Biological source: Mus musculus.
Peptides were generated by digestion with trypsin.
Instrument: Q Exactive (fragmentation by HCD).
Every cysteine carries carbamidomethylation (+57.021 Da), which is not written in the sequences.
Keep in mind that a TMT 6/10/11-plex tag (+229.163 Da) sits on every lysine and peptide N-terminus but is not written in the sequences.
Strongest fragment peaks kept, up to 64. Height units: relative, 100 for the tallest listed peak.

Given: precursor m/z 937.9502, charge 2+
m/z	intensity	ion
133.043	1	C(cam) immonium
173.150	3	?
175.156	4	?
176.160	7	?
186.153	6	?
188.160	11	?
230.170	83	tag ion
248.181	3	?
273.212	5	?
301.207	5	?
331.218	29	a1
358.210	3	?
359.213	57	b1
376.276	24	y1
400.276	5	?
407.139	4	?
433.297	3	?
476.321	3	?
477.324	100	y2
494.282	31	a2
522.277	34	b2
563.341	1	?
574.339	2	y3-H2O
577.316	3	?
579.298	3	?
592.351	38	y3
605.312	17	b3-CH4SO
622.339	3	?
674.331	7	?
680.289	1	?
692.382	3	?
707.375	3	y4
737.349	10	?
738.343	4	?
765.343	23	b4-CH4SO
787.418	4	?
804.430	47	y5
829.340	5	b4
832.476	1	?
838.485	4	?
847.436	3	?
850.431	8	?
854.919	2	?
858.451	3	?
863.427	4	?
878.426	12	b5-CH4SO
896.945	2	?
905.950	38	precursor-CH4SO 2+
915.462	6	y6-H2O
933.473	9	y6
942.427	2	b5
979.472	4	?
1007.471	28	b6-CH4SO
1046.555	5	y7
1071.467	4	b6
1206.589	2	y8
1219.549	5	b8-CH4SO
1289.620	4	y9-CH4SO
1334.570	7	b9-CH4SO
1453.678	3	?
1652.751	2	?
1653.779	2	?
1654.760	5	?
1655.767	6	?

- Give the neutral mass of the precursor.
  1873.886 Da, from (m/z − 1.00728) × 2.

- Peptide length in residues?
  11 residues in total.

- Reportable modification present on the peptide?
  Yes: oxidation on M3.

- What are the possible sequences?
  EYM[Oxidation]CIEPDDTK (high)